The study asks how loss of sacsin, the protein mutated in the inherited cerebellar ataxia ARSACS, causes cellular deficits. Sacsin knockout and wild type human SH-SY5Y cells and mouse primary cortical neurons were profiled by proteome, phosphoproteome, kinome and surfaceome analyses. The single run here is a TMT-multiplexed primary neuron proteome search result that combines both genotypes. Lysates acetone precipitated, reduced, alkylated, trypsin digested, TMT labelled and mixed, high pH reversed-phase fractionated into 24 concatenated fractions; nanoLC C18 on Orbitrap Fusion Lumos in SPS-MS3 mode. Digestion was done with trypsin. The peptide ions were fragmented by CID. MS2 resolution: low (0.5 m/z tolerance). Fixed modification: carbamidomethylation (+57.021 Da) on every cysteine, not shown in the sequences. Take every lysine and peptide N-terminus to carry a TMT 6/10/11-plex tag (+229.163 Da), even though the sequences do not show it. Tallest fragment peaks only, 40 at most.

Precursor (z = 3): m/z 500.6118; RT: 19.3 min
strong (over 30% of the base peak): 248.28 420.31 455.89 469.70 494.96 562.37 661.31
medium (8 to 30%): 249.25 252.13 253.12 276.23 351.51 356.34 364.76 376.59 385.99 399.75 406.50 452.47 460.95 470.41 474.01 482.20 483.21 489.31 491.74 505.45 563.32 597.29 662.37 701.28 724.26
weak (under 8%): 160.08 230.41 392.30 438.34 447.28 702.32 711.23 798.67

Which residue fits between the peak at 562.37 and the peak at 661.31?
Peak-to-peak difference 98.94; matches valine (V), residue mass 99.07.

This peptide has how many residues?
Residues: 9.

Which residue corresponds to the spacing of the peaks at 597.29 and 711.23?
Between the peaks lies a gap of 113.94, matching asparagine (N), for which the residue mass is 114.04.

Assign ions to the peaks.
y2 +EK	505.45
y3 +G	562.37
y4 +V	661.31
y6++ +NQ	452.47
b3 +TEH	597.29
b4 +N	711.23
b4++	356.34
b5++ +Q	420.31
b6++ +V	469.70
b6-H2O++	460.95
b7-H2O++	489.31
p-H2O+++	494.96
y3 13C	563.32
y4 13C	662.37

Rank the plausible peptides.
TEHNQVGEK
Confidence: 0.99